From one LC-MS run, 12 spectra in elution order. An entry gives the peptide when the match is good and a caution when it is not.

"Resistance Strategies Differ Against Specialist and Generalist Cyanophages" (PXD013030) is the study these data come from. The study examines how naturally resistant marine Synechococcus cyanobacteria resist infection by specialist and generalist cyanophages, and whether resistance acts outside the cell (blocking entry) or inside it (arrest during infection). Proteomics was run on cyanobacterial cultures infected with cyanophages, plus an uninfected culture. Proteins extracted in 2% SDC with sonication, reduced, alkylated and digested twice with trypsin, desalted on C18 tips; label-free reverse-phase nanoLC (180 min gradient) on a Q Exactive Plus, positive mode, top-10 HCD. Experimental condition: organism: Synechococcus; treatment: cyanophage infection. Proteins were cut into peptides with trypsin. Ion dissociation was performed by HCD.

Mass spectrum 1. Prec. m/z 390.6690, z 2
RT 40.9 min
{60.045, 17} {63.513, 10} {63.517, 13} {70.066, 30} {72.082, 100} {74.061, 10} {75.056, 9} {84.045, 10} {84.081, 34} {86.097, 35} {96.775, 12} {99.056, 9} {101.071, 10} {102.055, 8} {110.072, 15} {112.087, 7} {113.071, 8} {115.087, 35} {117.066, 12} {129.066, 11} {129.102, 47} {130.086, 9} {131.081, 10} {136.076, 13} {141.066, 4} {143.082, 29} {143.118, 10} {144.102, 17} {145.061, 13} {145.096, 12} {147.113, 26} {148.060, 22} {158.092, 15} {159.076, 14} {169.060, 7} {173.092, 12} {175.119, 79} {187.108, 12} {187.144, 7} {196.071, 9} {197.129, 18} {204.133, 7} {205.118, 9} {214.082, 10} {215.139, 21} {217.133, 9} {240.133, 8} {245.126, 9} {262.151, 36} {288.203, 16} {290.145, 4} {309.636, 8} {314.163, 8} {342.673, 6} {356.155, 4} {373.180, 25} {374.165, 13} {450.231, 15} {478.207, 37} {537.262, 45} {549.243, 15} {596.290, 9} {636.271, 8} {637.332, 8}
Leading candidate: GSSAGMDR
Confidence in the match: 0.95
Labelled peaks: 175.119 = y(1) | 290.145 = y(2) | 478.207 = y(4) | 549.243 = y(5) | 636.271 = y(6) | 145.061 = b(2) | 158.092 = y(1)-NH3 | 309.636 = y(6)-H2O 2+ | 214.082 = b(3)-H2O | 117.066 = a(2) | 60.045 = immonium S | 112.087 = immonium R-NH3

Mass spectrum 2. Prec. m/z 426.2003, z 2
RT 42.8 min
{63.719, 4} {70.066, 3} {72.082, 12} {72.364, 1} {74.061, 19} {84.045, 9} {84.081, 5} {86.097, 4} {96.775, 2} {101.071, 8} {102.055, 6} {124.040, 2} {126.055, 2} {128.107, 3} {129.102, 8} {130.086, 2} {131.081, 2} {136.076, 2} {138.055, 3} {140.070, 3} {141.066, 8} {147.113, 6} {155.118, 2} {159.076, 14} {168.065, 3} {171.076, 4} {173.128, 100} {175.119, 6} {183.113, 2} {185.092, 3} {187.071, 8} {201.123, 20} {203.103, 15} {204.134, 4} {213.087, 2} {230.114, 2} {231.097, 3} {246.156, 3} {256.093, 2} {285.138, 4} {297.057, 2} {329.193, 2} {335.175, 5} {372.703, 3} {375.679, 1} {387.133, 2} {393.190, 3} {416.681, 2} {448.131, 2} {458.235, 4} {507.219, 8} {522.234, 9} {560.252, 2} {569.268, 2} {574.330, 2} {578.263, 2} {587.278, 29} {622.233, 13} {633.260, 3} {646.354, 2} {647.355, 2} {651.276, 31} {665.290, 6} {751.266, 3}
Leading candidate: TVEEM[Oxidation]AR
Confidence in the match: 0.99
Labelled peaks: 175.119 = y(1) | 246.156 = y(2) | 393.190 = y(3) | 522.234 = y(4) | 651.276 = y(5) | 375.679 = y(6) 2+ | 201.123 = b(2) | 329.193 = y(3)-CH4SO | 458.235 = y(4)-CH4SO | 587.278 = y(5)-CH4SO | 633.260 = y(5)-H2O | 183.113 = b(2)-H2O | 74.061 = a(1) | 173.128 = a(2) | 72.082 = immonium V | 84.045 = immonium E-H2O | 102.055 = immonium E

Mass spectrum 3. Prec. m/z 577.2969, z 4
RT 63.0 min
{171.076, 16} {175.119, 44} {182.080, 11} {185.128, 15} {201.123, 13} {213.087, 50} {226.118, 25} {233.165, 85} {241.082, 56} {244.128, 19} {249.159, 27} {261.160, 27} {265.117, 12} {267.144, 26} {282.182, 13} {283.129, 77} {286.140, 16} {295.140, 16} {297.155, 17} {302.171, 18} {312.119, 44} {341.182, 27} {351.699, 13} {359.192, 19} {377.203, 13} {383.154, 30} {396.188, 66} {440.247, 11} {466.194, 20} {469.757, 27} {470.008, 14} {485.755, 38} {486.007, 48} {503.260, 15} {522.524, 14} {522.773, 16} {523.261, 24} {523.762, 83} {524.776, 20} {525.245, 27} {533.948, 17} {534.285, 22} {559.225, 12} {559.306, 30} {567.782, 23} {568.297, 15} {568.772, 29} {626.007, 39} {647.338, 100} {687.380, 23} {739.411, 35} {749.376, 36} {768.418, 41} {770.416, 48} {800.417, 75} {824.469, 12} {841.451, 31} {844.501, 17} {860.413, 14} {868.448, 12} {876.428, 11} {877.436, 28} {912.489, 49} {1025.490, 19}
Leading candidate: no reliable match

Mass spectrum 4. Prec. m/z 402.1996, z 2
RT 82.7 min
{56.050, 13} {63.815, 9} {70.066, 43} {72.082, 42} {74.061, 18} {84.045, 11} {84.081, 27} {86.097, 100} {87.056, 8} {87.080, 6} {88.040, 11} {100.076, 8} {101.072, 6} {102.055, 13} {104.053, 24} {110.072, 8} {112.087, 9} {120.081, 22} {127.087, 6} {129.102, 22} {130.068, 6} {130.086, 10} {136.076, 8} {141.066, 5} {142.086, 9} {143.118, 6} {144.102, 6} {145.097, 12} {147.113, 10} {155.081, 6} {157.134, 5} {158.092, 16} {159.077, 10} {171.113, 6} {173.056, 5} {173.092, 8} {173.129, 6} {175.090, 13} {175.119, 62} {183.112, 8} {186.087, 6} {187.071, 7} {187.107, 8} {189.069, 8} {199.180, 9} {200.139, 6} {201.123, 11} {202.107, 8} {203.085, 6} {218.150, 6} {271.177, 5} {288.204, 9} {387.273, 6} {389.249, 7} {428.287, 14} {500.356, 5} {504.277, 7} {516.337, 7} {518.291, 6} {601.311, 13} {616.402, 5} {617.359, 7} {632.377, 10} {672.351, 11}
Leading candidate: not identified

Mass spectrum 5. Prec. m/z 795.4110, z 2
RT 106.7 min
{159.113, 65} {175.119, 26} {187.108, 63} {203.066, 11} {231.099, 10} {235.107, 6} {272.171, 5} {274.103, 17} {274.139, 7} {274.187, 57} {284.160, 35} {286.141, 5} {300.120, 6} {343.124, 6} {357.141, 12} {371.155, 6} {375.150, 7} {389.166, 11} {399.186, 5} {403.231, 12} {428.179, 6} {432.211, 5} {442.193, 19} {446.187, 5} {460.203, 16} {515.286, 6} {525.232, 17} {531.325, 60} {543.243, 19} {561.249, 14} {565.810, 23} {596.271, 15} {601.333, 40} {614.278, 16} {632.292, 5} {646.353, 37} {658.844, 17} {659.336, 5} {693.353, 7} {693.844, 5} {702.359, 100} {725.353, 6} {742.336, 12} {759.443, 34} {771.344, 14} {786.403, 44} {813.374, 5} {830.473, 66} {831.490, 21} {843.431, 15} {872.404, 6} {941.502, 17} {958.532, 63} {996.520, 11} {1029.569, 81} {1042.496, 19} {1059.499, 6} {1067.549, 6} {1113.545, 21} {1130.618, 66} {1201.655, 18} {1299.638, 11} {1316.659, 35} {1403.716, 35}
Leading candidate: SVSDATAQAIDKEVR
Confidence in the match: 0.99
Labelled peaks: 175.119 = y(1) | 274.187 = y(2) | 403.231 = y(3) | 531.325 = y(4) | 646.353 = y(5) | 759.443 = y(6) | 830.473 = y(7) | 958.532 = y(8) | 1029.569 = y(9) | 515.286 = y(9) 2+ | 1130.618 = y(10) | 565.810 = y(10) 2+ | 1201.655 = y(11) | 601.333 = y(11) 2+ | 1403.716 = y(13) | 702.359 = y(13) 2+ | 187.108 = b(2) | 274.139 = b(3) | 389.166 = b(4) | 460.203 = b(5) | 561.249 = b(6) | 632.292 = b(7) | 1059.499 = b(11) | 941.502 = y(8)-NH3 | 693.353 = y(13)-H2O 2+ | 693.844 = y(13)-NH3 2+ | 371.155 = b(4)-H2O | 442.193 = b(5)-H2O | 543.243 = b(6)-H2O | 614.278 = b(7)-H2O | 742.336 = b(8)-H2O | 813.374 = b(9)-H2O | 159.113 = a(2) | 432.211 = a(5) | 786.403 = precursor-H2O 2+ | 203.066 = int SD | 274.103 = int SDA | 375.150 = int SDAT | 831.490 = y(7) isotope

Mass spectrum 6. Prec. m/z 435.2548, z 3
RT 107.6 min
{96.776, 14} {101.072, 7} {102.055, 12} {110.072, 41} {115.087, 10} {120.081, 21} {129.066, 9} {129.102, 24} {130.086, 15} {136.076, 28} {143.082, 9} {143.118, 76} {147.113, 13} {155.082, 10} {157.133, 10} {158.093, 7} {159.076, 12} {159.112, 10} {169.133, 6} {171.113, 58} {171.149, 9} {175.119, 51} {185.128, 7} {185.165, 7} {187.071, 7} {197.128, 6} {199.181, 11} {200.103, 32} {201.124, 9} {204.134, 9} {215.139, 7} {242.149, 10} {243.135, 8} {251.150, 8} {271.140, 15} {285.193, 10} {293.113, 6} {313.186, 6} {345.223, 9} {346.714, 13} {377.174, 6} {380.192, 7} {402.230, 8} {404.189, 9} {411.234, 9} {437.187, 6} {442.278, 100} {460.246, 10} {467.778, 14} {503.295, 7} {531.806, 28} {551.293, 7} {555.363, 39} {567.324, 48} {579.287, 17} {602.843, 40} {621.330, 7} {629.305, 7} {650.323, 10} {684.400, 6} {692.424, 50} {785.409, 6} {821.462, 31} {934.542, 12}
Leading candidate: VAAGALEHLPVAR
Confidence in the match: 0.99
Labelled peaks: 175.119 = y(1) | 345.223 = y(3) | 442.278 = y(4) | 555.363 = y(5) | 692.424 = y(6) | 346.714 = y(6) 2+ | 821.462 = y(7) | 411.234 = y(7) 2+ | 934.542 = y(8) | 467.778 = y(8) 2+ | 503.295 = y(9) 2+ | 531.806 = y(10) 2+ | 567.324 = y(11) 2+ | 602.843 = y(12) 2+ | 171.113 = b(2) | 242.149 = b(3) | 158.093 = y(1)-NH3 | 402.230 = y(7)-H2O 2+ | 143.118 = a(2) | 101.072 = int AG-CO | 115.087 = int AA-CO | 129.066 = int AG | 143.082 = int AA | 157.133 = int AL-CO | 169.133 = int PV-CO | 185.128 = int AL | 197.128 = int PV | 200.103 = int AAG | 215.139 = int LE-CO | 243.135 = int LE | 251.150 = int HL | 271.140 = int AAGA | 313.186 = int AGAL | 380.192 = int LEH | 102.055 = immonium E | 110.072 = immonium H

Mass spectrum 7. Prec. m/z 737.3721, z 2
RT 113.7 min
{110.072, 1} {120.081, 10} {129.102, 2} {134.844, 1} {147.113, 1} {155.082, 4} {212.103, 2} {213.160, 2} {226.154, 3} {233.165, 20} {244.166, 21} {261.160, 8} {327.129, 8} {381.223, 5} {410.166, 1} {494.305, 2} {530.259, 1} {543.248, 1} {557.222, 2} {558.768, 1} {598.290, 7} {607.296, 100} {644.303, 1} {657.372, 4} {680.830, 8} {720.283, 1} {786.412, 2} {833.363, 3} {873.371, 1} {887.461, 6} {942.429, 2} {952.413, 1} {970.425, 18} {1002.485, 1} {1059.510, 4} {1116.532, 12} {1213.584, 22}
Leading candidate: IFPGGDTEYLHPK
Confidence in the match: 0.99
Labelled peaks: 147.113 = y(1) | 244.166 = y(2) | 381.223 = y(3) | 494.305 = y(4) | 657.372 = y(5) | 786.412 = y(6) | 887.461 = y(7) | 1002.485 = y(8) | 1059.510 = y(9) | 530.259 = y(9) 2+ | 1116.532 = y(10) | 558.768 = y(10) 2+ | 1213.584 = y(11) | 607.296 = y(11) 2+ | 680.830 = y(12) 2+ | 261.160 = b(2) | 129.102 = y(1)-H2O | 226.154 = y(2)-H2O | 598.290 = y(11)-H2O 2+ | 233.165 = a(2) | 155.082 = int PG | 212.103 = int PGG | 327.129 = int PGGD | 543.248 = int EYLH | 557.222 = int PGGDTE | 110.072 = immonium H | 120.081 = immonium F

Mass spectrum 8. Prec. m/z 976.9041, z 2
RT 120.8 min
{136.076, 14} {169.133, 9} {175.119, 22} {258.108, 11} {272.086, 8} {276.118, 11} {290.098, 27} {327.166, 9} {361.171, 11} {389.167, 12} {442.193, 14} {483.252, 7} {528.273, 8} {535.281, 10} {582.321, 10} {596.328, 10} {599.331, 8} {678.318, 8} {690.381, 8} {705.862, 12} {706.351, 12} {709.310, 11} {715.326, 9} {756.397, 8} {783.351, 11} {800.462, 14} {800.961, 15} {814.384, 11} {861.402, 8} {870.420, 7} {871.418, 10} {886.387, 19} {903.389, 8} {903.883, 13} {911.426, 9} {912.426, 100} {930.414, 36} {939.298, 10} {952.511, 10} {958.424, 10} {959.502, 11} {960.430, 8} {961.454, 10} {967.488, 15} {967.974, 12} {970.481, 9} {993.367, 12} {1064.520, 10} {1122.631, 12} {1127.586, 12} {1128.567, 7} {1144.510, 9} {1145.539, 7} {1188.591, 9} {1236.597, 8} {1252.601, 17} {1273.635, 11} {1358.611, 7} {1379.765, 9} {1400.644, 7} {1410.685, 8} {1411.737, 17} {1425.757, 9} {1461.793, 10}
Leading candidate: not identified

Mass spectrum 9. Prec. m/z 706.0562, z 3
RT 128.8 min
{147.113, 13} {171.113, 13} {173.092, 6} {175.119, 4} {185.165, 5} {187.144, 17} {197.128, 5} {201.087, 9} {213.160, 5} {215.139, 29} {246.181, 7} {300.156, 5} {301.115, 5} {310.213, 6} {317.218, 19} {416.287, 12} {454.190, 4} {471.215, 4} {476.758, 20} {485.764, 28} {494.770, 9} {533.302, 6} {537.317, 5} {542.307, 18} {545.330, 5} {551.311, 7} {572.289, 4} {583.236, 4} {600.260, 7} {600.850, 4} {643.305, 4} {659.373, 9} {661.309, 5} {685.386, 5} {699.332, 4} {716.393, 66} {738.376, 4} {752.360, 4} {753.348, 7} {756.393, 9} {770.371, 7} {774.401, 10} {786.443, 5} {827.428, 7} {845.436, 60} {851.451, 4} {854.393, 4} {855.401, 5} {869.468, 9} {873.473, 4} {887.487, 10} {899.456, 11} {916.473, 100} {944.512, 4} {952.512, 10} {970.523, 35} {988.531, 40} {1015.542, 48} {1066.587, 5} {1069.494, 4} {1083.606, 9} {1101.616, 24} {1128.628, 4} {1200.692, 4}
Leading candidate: ITINKDTTTIVAEGNEVAVK
Confidence in the match: 0.99
Labelled peaks: 147.113 = y(1) | 246.181 = y(2) | 317.218 = y(3) | 416.287 = y(4) | 545.330 = y(5) | 659.373 = y(6) | 716.393 = y(7) | 845.436 = y(8) | 916.473 = y(9) | 1015.542 = y(10) | 1128.628 = y(11) | 215.139 = b(2) | 685.386 = b(6) | 786.443 = b(7) | 887.487 = b(8) | 988.531 = b(9) | 494.770 = b(9) 2+ | 1101.616 = b(10) | 551.311 = b(10) 2+ | 1200.692 = b(11) | 600.850 = b(11) 2+ | 827.428 = y(8)-H2O | 197.128 = b(2)-H2O | 310.213 = b(3)-H2O | 869.468 = b(8)-H2O | 970.523 = b(9)-H2O | 485.764 = b(9)-H2O 2+ | 1083.606 = b(10)-H2O | 542.307 = b(10)-H2O 2+ | 187.144 = a(2) | 171.113 = int VA | 173.092 = int AE-CO | 185.165 = int IV-CO | 201.087 = int AE | 213.160 = int IV | 300.156 = int VAE | 301.115 = int EGN

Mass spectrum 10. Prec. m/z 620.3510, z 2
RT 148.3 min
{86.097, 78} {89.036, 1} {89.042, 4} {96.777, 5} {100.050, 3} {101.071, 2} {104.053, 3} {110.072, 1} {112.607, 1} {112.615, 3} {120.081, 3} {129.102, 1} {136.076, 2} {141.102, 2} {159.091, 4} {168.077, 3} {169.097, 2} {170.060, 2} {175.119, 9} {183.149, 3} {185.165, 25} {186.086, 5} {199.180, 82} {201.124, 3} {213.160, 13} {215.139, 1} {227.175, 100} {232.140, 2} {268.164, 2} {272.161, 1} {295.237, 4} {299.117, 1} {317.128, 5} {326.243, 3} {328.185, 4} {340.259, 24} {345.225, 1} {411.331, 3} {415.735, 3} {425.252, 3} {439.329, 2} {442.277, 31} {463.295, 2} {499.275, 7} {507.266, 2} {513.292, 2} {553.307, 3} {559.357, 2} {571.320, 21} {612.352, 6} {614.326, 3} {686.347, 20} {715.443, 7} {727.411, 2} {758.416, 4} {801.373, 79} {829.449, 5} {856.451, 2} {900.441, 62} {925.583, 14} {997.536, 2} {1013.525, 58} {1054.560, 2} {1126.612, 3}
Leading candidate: ILLVDDEPGLR
Confidence in the match: 0.35
Could also be: LLLVDDEPGLR, 0.30; ILLVDDEPGIR, 0.30
Leucine and isoleucine cannot be told apart here.
Labelled peaks (best match): 175.119 = y(1) | 345.225 = y(3) | 442.277 = y(4) | 571.320 = y(5) | 686.347 = y(6) | 801.373 = y(7) | 900.441 = y(8) | 1013.525 = y(9) | 507.266 = y(9) 2+ | 1126.612 = y(10) | 227.175 = b(2) | 340.259 = b(3) | 439.329 = b(4) | 425.252 = y(4)-NH3 | 553.307 = y(5)-H2O | 199.180 = a(2) | 411.331 = a(4) | 185.165 = int LV-CO | 213.160 = int LV | 268.164 = int PGL | 326.243 = int LLV | 328.185 = int LVD | 86.097 = immonium L/I

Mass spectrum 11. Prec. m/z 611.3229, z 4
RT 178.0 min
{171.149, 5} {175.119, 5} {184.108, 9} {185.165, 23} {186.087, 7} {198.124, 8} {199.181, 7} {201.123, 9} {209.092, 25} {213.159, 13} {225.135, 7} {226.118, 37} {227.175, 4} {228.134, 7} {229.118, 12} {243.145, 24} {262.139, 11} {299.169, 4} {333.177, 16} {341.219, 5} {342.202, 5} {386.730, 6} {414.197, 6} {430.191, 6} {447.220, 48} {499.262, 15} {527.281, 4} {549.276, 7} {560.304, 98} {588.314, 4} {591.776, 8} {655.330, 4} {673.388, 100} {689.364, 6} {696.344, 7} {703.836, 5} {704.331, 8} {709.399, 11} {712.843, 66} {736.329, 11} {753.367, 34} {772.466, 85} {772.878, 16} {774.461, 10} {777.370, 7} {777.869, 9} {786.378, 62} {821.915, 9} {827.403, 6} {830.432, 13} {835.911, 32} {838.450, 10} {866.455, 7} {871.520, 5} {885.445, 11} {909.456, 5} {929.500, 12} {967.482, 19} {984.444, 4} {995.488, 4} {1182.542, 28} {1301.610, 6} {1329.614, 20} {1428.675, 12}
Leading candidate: NKPTFTPHLDTGDFVIVVNAEK
Confidence in the match: 0.85
Could also be: NKPTFTPHLDTGDFVVIVNAEK, 0.05
The peaks leave doubt about the order of one residue pair.
Labelled peaks (best match): 560.304 = y(5) | 386.730 = y(7) 2+ | 871.520 = y(8) | 243.145 = b(2) | 588.314 = b(5) | 689.364 = b(6) | 655.330 = b(12) 2+ | 712.843 = b(13) 2+ | 786.378 = b(14) 2+ | 835.911 = b(15) 2+ | 225.135 = b(2)-H2O | 226.118 = b(2)-NH3 | 704.331 = b(13)-NH3 2+ | 777.370 = b(14)-H2O 2+ | 777.869 = b(14)-NH3 2+ | 827.403 = b(15)-NH3 2+ | 185.165 = int VI-CO | 186.087 = int NA | 201.123 = int LD-CO | 213.159 = int VI | 229.118 = int LD | 414.197 = int VNAE | 447.220 = int PTFT

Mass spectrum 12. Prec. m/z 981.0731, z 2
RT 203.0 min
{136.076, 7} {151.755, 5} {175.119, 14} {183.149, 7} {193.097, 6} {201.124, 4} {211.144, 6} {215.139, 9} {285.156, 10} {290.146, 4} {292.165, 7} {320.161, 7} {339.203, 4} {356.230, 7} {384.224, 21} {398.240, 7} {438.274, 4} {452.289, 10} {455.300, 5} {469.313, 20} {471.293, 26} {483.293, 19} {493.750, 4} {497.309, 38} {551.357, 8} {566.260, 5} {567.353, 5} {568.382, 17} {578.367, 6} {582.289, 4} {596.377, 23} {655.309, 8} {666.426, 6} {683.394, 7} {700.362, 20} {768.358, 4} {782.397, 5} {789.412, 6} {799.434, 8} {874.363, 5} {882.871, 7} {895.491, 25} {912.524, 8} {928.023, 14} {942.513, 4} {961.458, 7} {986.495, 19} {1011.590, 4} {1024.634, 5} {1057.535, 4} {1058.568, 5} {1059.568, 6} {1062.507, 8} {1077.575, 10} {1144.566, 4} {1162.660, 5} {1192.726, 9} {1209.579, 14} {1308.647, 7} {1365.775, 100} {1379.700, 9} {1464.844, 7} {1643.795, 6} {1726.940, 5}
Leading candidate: VLGGGIVPGSLVLVGGDPGIGK
Confidence in the match: 0.45
Could also be: VLGGGLVPGSLVLVGGDPGIGK, 0.45
Leucine and isoleucine cannot be told apart here.
Labelled peaks (best match): 471.293 = y(5) | 700.362 = y(8) | 799.434 = y(9) | 912.524 = y(10) | 1011.590 = y(11) | 1365.775 = y(15) | 683.394 = y(15) 2+ | 1464.844 = y(16) | 384.224 = b(5) | 497.309 = b(6) | 596.377 = b(7) | 356.230 = y(4)-H2O | 895.491 = y(10)-NH3 | 578.367 = b(7)-H2O | 469.313 = a(6) | 568.382 = a(7) | 201.124 = int SL | 285.156 = int LGGG | 567.353 = int PGSLVL